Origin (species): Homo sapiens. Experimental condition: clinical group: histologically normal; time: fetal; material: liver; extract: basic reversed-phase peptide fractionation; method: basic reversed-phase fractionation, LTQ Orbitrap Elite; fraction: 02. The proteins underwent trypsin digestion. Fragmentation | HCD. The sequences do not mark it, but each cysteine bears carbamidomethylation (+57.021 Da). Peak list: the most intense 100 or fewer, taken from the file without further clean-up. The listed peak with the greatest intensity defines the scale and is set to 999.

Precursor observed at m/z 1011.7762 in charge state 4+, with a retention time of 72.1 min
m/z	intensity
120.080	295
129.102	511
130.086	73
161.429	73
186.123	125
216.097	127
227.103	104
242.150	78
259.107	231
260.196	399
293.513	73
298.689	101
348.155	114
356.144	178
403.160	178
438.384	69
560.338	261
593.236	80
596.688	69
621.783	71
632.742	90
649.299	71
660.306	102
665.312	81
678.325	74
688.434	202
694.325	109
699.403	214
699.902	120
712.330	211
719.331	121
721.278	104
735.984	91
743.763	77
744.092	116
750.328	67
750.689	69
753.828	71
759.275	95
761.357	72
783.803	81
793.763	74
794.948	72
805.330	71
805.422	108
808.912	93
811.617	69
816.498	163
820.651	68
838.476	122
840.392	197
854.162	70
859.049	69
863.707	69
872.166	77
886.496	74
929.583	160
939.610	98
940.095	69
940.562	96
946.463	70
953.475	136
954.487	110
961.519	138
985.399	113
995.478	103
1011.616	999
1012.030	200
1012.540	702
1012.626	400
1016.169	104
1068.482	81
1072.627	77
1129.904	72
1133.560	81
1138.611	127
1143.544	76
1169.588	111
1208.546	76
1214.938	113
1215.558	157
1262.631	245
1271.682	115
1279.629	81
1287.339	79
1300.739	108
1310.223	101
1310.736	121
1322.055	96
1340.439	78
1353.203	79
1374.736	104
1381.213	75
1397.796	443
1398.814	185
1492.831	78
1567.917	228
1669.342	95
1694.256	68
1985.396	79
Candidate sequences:
1. [Acetyl]-SFSGKYQLQSQENFEAFMKAIGLPEELIQKGKDIK, 90%
Chemical formula: C183H287N45O56S
Matched intensity: 39%
Bond coverage: 15 of 34
From protein: Fatty acid-binding protein, liver (FABP1, P07148)
Residues: 2-36
Residues whose order the peaks leave open: S1-Y6, Q9-Q11, N13-E15, A16-M18, K19-I21, G22-L23, E25-L27, G31-D33, I34-K35
Fragment matches: 260.196: y2, 560.338: y5, 688.434: y6, 816.498: y7, 929.583: y8, 1300.739: y11, 1397.796: y12, 699.403: y12++, 1567.917: y14, 940.562: y17++, 743.763: y20+++, 1310.223: y23++, 1374.736: y24++, 712.330: b6, 840.392: b7, 953.475: b8, 129.102: y1-H2O, 130.086: y1-NH3, 259.107: b2-H2O, 403.160: b4-H2O, 694.325: b6-H2O, 348.155: b6-NH3++, 761.357: b13-H2O++, 242.150: int. AIG, 356.144: int. PEE, 120.080: immonium F, 699.902: y12++ isotope, 744.092: y20+++ isotope, 954.487: b8 isotope, 1310.736: y23++ isotope